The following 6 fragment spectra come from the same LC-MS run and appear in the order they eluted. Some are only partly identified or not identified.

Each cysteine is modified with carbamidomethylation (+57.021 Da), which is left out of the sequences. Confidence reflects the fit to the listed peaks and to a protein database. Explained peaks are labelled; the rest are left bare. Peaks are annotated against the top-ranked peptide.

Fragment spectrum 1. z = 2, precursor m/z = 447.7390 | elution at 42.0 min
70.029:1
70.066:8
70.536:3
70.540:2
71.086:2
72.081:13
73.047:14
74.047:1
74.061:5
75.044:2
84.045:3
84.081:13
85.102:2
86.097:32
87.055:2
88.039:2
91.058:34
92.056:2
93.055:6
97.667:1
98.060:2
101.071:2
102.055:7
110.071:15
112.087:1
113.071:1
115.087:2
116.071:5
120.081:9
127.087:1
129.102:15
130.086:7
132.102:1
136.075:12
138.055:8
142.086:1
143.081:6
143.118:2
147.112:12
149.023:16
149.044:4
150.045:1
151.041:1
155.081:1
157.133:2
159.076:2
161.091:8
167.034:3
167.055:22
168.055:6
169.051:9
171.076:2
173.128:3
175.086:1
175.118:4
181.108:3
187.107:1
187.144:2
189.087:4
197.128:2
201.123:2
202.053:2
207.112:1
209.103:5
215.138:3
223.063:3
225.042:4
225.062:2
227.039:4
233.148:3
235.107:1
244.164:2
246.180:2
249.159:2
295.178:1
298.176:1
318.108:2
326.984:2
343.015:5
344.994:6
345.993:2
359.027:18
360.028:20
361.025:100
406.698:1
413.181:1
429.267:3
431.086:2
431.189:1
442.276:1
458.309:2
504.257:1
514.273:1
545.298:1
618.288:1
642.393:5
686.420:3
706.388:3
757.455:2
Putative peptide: none found
Observed mass: 893.463 Da

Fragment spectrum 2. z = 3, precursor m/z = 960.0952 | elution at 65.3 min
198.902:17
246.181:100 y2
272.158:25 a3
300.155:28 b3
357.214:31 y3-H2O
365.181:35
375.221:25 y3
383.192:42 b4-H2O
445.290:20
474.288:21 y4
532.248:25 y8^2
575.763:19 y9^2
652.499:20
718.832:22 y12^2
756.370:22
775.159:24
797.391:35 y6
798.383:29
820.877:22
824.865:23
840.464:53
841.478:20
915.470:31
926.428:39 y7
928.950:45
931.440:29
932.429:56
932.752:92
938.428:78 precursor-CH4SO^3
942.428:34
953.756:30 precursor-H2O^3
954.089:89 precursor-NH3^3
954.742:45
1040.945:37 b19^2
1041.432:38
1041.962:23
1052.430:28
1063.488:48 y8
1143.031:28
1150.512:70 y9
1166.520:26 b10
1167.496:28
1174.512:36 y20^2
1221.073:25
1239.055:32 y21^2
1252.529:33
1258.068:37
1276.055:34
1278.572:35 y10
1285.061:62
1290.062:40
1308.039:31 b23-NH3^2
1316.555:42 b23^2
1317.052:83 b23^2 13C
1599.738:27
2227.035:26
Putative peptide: EGLTETTYRDAGM[Oxidation]SAQSHEYCVEVK selected as M+1
How sure: 0.99
Observed mass: 2877.264 Da (M+1 peak)

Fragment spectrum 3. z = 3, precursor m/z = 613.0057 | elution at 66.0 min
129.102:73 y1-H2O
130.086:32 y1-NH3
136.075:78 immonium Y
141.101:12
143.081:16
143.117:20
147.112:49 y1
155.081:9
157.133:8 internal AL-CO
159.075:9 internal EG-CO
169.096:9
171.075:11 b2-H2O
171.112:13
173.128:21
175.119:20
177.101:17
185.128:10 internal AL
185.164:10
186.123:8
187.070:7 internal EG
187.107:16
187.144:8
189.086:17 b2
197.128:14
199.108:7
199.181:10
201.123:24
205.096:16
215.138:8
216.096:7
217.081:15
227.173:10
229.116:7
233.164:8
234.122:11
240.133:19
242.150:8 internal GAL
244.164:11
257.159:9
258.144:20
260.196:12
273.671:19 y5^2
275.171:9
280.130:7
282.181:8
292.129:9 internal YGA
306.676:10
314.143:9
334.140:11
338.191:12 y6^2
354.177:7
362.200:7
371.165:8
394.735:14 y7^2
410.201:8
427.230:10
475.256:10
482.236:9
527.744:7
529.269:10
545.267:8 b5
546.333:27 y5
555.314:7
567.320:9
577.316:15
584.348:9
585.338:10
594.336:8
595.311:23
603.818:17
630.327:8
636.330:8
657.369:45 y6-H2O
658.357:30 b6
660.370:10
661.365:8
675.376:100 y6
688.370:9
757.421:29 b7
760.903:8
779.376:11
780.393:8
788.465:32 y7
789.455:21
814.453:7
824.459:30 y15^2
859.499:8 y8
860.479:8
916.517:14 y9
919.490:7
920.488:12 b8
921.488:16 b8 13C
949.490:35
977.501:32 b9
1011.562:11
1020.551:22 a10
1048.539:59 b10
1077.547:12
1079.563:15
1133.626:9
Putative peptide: STAERIVYGALEGVRSK selected as M+1
How sure: 0.99
Observed mass: 1835.995 Da (M+1 peak)

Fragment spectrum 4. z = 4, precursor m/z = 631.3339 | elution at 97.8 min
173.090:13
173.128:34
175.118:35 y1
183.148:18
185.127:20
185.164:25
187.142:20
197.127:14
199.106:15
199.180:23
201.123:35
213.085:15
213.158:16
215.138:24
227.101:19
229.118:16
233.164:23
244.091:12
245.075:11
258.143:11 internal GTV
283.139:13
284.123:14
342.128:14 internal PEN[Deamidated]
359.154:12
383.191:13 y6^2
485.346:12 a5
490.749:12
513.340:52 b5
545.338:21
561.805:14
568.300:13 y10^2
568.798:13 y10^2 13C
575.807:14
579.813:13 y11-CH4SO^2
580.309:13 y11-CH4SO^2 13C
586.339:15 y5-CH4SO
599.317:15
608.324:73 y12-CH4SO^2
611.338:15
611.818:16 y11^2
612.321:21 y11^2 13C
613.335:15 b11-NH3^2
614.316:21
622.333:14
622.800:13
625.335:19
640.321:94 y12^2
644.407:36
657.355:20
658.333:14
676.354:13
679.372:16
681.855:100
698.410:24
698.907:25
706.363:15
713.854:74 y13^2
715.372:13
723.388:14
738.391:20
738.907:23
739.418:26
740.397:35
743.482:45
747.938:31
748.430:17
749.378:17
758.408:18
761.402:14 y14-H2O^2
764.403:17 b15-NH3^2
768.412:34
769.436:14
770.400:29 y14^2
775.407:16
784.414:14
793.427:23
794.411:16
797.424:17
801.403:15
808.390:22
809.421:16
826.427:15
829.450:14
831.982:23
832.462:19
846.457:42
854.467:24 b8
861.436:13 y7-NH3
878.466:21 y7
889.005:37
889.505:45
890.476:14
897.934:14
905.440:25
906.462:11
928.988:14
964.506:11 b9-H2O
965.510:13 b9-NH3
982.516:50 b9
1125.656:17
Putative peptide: KITGLPEN[Deamidated]QIFGSGTVLDTARM[Oxidation]R selected as M+1
How sure: 0.85
Observed mass: 2521.306 Da (M+1 peak)

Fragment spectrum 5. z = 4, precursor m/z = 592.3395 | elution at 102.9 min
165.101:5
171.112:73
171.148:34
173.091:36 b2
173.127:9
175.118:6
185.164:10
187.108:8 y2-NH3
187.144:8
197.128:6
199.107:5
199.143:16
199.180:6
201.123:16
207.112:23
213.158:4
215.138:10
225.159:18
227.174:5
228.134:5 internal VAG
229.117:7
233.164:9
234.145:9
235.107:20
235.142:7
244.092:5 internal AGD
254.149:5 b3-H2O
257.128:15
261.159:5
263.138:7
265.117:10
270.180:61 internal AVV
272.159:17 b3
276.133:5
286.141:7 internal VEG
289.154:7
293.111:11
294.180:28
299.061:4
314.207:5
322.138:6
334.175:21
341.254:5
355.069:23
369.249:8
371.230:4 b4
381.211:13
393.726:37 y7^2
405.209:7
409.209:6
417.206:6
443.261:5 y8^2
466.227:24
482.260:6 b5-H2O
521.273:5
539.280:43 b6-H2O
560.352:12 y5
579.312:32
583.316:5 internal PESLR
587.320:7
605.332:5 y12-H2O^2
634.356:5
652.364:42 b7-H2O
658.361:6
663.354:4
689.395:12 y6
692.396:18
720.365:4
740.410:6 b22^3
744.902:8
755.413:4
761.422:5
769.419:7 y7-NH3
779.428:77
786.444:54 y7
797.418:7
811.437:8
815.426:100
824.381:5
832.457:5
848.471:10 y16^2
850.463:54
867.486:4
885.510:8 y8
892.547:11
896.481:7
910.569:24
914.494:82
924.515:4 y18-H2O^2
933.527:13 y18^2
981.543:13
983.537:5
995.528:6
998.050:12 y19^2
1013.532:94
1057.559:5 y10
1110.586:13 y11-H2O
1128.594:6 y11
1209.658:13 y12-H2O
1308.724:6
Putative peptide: TAVVEGLAQRIVAGDVPESLRGK selected as M+1
How sure: 0.90
Observed mass: 2365.329 Da (M+1 peak)

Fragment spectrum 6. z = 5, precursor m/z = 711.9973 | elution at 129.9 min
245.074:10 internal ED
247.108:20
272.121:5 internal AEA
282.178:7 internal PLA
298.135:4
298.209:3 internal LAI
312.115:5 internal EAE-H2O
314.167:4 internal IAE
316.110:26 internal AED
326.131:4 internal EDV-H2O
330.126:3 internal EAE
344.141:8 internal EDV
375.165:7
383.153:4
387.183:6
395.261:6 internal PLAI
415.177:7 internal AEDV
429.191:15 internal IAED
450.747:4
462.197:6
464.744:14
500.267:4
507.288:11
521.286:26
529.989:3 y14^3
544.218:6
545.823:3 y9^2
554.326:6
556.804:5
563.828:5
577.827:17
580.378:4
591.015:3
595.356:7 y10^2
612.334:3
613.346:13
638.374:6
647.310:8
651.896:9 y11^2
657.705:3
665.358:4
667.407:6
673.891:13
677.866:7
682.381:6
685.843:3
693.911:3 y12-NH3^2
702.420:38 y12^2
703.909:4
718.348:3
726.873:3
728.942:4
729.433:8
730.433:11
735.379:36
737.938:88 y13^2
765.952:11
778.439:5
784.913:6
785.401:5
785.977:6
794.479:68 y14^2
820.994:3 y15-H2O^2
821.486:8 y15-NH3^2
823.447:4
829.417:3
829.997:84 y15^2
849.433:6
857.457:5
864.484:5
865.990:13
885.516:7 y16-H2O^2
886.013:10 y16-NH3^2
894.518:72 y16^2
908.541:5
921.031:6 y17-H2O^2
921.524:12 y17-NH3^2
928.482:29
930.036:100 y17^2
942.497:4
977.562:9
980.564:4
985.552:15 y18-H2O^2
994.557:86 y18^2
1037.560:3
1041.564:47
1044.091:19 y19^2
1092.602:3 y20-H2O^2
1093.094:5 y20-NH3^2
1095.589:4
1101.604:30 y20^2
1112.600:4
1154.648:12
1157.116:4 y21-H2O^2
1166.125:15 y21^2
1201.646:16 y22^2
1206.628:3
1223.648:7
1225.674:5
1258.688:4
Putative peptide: VMQ[Deamidated]TGKPLAIIAEDVEAEALATLVVNRIRGTFK selected as M+1
How sure: 0.65
Runners-up: VMQTGKPLAIIAEDVEAEALATLVVNRIRGTFK selected as M+2 (0.25)
The 1 Da shift has two readings: isotope or deamidation.
Observed mass: 3554.950 Da (M+1 peak)

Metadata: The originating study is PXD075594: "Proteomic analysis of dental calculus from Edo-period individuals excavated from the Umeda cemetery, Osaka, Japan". Palaeoproteomic analysis of dental calculus from premodern commoners buried in an urban cemetery, used to identify dietary proteins and assess the accessibility of food items. Calculus from each individual was extracted separately, and EDTA and pellet fractions were analysed by LC-MS/MS alongside bone collagen stable isotope analysis. Sample details: organism: Homo sapiens; material: dental calculus (archaeological). Protease: trypsin. For these measurements the instrument was Q Exactive Plus and fragmentation was done by HCD.